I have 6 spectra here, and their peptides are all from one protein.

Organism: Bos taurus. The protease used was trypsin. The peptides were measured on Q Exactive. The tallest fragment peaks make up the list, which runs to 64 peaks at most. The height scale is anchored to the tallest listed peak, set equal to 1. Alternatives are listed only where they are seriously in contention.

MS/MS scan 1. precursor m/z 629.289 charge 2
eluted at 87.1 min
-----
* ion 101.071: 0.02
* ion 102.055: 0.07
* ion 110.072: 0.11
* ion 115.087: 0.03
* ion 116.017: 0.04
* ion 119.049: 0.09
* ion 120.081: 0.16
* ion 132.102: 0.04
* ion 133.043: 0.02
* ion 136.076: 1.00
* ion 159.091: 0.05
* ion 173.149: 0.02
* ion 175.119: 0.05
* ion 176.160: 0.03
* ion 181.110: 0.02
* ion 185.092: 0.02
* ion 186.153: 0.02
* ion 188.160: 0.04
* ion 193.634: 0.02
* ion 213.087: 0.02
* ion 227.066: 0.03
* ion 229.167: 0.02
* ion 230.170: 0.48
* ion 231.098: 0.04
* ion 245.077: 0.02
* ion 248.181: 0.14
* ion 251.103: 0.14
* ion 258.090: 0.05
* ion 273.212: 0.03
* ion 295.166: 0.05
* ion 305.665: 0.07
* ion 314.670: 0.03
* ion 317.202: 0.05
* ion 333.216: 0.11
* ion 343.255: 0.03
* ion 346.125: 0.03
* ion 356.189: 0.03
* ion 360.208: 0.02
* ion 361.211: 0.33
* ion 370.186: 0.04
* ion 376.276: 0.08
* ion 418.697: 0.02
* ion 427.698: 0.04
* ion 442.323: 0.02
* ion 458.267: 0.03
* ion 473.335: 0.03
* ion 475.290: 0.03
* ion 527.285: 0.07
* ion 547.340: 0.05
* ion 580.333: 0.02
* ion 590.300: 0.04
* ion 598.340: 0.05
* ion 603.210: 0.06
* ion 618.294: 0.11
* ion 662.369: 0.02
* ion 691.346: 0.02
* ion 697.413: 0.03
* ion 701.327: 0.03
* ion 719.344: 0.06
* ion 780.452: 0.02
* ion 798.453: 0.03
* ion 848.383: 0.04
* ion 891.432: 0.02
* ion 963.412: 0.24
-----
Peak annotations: y1 +L = 132.102 | y2 +Y = 295.166 | b1 +(tmt)-M = 361.211 | b2 +P = 458.267 | b3 +C(cam) = 618.294 | b4 +T = 719.344 | b5 +E = 848.383 | b6 +D = 963.412 | b4-H2O = 701.327 | a1 = 333.216 | a3 = 590.300 | a4 = 691.346 | internal-TE-H2O = 213.087 | internal-ED-H2O = 227.066 | internal-TE = 231.098 | internal-ED = 245.077 | internal-PC(cam) = 258.090 | internal-TED = 346.125 | internal-PC(cam)TED = 603.210 | imm. E = 102.055 | imm. C(cam) = 133.043 | imm. Y = 136.076 | cleaved tag = 230.170
Suggested sequence: (tmt)-MPC(cam)TEDYL - secure

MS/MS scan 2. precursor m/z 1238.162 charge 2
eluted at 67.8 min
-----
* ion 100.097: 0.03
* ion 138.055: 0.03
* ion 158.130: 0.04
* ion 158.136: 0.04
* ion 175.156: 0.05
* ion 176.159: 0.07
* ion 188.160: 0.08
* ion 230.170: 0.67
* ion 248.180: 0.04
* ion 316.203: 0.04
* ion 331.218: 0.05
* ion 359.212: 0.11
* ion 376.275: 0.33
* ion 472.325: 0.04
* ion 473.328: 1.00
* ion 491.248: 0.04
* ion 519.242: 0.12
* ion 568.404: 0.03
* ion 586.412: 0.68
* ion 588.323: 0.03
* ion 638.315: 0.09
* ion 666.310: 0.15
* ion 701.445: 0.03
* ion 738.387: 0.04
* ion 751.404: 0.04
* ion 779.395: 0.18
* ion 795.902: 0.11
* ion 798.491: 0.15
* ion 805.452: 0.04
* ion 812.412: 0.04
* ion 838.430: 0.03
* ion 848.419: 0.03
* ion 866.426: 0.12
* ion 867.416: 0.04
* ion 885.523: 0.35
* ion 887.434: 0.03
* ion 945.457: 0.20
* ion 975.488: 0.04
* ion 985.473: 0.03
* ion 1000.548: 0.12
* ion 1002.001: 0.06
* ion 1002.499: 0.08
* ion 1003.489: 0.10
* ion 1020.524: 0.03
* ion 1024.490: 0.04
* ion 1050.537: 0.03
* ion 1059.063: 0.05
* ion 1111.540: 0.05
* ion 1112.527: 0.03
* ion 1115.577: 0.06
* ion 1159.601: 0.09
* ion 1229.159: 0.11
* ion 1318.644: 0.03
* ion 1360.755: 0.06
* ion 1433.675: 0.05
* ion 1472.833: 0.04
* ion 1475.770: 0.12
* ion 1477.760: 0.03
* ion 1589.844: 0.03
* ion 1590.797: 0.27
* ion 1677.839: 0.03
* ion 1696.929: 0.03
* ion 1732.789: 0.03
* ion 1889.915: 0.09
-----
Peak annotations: y1 +K(tmt) = 376.275 | y2 +P = 473.328 | y3 +L = 586.412 | y4 +D = 701.445 | y5 +P = 798.491 | y6 +S = 885.523 | y7 +D = 1000.548 | y8 +D = 1115.577 | y9 +K(tmt) = 1472.833 | y10++ +H = 805.452 | y11 +S = 1696.929 | y14++ +C(cam)FL = 1059.063 | b1 +(tmt)-E = 359.212 | b2 +C(cam) = 519.242 | b3 +F = 666.310 | b4 +L = 779.395 | b5 +S = 866.426 | b6 +H = 1003.489 | b7 +K(tmt) = 1360.755 | b8 +D = 1475.770 | b8++ = 738.387 | b9 +D = 1590.797 | b9++ = 795.902 | b10 +S = 1677.839 | b12 +PD = 1889.915 | b12++ = 945.457 | b13++ +L = 1002.001 | y3-H2O = 568.404 | b5-H2O = 848.419 | b6-H2O = 985.473 | a1 = 331.218 | a2 = 491.248 | a3 = 638.315 | a4 = 751.404 | a5 = 838.430 | a6 = 975.488 | precursor-H2O++ = 1229.159 | internal-K(tmt)DD = 588.323 | cleaved tag = 230.170 | b13++ iso1 = 1002.499
Suggested sequence: (tmt)-EC(cam)FLSHK(tmt)DDSPDLPK(tmt) - secure

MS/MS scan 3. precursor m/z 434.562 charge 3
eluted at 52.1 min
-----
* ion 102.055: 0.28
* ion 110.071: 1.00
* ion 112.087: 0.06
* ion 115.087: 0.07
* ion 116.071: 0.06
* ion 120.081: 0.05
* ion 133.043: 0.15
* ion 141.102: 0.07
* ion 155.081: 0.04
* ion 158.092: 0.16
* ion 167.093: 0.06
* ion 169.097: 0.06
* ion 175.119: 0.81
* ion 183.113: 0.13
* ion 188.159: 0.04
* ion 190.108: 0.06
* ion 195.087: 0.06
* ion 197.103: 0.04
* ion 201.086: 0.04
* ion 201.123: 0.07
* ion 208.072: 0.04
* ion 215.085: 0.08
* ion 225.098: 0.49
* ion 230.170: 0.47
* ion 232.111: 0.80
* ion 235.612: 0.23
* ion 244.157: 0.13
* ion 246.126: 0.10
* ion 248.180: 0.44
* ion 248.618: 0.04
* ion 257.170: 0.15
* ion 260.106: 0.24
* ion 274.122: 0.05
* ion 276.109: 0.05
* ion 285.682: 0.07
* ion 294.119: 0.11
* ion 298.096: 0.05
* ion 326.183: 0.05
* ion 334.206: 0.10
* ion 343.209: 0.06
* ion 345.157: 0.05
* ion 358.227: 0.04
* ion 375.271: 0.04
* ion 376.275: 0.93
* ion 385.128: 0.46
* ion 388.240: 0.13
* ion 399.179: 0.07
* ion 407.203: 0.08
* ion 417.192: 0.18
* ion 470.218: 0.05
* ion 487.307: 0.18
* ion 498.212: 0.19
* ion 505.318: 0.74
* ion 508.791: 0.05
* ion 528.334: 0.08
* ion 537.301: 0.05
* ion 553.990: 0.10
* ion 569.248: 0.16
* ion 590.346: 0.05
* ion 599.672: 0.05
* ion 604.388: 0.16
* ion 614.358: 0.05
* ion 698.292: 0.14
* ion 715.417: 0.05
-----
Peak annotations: y1 +K(tmt) = 376.275 | y2 +E = 505.318 | y3 +V = 604.388 | b2 +SH = 225.098 | b3 +C(cam) = 385.128 | b4 +I = 498.212 | b5 +A = 569.248 | b6 +E = 698.292 | y2-H2O = 487.307 | y2-H2O++ = 244.157 | y4-H2O = 715.417 | a2 = 197.103 | a4 = 470.218 | internal-AE = 201.086 | internal-C(cam)I-CO = 246.126 | internal-C(cam)I = 274.122 | internal-HC(cam) = 298.096 | internal-C(cam)IA = 345.157 | imm. E = 102.055 | imm. H = 110.071 | imm. C(cam) = 133.043 | cleaved tag = 230.170
Suggested sequence: SHC(cam)IAEVEK(tmt) - secure

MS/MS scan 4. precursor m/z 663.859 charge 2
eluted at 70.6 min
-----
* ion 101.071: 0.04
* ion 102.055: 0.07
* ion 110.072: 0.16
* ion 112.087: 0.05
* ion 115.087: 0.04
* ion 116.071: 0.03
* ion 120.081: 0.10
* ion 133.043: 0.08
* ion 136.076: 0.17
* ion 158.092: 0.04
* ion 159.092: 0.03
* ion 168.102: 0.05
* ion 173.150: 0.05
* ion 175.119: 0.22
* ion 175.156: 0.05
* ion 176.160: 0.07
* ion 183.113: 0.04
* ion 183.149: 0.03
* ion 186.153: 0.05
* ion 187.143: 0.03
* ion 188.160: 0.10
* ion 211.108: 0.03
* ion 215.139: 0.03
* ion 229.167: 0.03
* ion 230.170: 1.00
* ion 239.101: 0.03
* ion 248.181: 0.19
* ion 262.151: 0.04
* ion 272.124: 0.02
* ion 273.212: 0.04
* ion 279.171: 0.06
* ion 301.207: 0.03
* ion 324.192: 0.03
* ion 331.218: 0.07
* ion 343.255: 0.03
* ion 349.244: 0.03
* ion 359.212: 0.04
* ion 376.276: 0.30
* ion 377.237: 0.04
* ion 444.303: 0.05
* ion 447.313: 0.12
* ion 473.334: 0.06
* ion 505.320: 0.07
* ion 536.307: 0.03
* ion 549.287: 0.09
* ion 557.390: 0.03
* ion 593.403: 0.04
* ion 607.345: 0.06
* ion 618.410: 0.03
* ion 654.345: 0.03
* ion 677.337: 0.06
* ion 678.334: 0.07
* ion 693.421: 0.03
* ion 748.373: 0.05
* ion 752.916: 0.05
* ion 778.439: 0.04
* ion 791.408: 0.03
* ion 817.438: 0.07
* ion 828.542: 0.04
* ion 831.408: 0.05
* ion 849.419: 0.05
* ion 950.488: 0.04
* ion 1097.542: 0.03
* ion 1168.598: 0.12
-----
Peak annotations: y1 +K(tmt) = 376.276 | y2 +C(cam) = 536.307 | y4 +EL = 778.439 | y6 +GD = 950.488 | b1 +(tmt)-F = 377.237 | b3 +GD = 549.287 | b4 +E = 678.334 | b5 +L = 791.408 | a1 = 349.244 | imm. E = 102.055 | imm. F = 120.081 | imm. C(cam) = 133.043 | cleaved tag = 230.170
Suggested sequence: (tmt)-FGDELC(cam)K(tmt) - probable

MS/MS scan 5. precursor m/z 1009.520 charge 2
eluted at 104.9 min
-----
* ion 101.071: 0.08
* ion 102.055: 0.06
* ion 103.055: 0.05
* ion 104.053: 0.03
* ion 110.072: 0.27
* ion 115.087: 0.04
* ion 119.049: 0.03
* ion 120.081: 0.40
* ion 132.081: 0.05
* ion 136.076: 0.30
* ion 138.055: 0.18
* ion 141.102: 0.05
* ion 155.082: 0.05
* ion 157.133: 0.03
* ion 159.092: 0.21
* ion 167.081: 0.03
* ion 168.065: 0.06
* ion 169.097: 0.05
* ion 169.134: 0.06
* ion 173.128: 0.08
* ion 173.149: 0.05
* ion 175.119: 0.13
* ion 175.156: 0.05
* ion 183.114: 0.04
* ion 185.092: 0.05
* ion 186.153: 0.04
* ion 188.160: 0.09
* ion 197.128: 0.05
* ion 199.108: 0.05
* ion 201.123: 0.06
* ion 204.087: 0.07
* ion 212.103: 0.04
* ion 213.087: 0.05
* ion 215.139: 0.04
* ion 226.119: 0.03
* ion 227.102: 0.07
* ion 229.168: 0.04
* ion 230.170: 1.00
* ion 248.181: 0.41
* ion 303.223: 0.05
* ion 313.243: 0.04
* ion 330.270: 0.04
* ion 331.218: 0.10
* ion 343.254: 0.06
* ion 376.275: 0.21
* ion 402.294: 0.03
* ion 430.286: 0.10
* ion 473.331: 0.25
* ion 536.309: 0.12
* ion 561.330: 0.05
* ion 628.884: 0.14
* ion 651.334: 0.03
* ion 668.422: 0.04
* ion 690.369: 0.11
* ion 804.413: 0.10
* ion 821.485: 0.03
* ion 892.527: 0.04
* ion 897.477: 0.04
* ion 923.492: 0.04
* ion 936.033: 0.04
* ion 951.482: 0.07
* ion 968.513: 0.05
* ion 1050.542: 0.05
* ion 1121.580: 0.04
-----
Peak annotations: y2 +K(tmt)C(cam) = 536.309 | y3 +D = 651.334 | y5 +FV = 897.477 | y6 +A = 968.513 | b1 +(tmt)-T = 331.218 | b2 +V = 430.286 | b3 +M = 561.330 | b4 +E = 690.369 | b5 +N = 804.413 | b6 +F = 951.482 | b7 +V = 1050.542 | b8 +A = 1121.580 | a1 = 303.223 | a2 = 402.294 | a6 = 923.492 | imm. E = 102.055 | imm. M = 104.053 | imm. F = 120.081 | cleaved tag = 230.170
Suggested sequence: (tmt)-TVMENFVAFVDK(tmt)C(cam) - probable

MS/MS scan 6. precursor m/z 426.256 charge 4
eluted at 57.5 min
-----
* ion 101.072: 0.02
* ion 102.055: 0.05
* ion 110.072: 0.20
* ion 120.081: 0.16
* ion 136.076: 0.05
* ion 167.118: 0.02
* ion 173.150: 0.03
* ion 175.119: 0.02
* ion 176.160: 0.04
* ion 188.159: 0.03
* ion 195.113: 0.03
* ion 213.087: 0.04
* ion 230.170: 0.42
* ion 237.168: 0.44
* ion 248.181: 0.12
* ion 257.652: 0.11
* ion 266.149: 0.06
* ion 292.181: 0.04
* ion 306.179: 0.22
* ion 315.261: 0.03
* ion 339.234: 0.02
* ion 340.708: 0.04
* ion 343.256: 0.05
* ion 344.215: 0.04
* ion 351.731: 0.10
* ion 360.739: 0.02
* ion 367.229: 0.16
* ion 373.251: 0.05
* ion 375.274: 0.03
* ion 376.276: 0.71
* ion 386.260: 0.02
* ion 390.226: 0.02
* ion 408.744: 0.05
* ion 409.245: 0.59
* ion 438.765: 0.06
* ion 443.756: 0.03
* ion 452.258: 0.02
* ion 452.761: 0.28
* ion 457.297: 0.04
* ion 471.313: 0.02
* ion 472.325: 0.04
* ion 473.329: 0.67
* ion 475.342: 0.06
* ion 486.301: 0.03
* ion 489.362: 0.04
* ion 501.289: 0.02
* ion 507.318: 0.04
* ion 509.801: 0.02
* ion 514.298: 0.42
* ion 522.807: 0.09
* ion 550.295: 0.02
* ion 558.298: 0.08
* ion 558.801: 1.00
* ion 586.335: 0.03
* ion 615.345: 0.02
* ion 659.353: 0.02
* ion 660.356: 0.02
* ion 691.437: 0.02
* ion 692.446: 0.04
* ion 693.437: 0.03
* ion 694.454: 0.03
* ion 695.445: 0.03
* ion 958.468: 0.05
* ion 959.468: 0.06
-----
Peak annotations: y1 +K(tmt) = 376.276 | y2 +P = 473.329 | y2++ = 237.168 | y8++ = 558.298 | b2++ +(tmt)-K(tmt)D = 351.731 | b3++ +D = 409.245 | b4++ +S = 452.761 | b5++ +P = 501.289 | b6++ +D = 558.801 | b7++ +L = 615.345 | b4-H2O++ = 443.756 | internal-PD = 213.087 | cleaved tag = 230.170
Suggested sequence: (tmt)-K(tmt)DDSPDLPK(tmt) - secure

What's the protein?
Albumin (ALB, P02769).

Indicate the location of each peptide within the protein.
FGDELCK (94-100), ECFLSHKDDSPDLPK (124-138), KDDSPDLPK (130-138), SHCIAEVEK (310-318), MPCTEDYL (469-476), TVMENFVAFVDKC (569-581).

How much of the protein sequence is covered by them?
They account for 52 of the protein's 607 residues (9%).